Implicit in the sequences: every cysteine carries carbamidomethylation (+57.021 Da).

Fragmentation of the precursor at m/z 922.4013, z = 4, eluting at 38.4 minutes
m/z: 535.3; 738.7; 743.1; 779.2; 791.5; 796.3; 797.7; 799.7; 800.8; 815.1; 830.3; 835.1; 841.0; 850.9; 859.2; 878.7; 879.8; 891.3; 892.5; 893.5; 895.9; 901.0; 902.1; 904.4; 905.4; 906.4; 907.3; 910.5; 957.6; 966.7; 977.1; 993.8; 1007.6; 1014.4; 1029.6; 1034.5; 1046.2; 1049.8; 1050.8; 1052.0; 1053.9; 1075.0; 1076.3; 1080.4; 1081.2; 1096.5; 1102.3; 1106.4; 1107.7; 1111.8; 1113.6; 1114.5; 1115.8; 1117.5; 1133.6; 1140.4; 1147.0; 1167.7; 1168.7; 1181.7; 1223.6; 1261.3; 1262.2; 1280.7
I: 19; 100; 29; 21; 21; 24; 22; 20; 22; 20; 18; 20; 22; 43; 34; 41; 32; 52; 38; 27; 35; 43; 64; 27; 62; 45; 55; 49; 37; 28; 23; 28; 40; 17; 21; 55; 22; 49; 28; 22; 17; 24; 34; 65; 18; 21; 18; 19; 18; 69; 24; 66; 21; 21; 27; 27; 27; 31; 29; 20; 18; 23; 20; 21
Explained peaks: nothing assigned
Sequences that fit: no confident match
Neutral mass: 3685.576 Da

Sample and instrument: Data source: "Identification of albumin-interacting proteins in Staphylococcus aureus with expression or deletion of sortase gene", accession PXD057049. The sample derives from Staphylococcus aureus. Sample conditions: genotype: srtA deletion; treatment: albumin bait; extract: albumin pull-down. Digestion of the proteins employed trypsin. Measured on LTQ Orbitrap Elite (CID). Expect fragment mass errors of up to 0.5 m/z.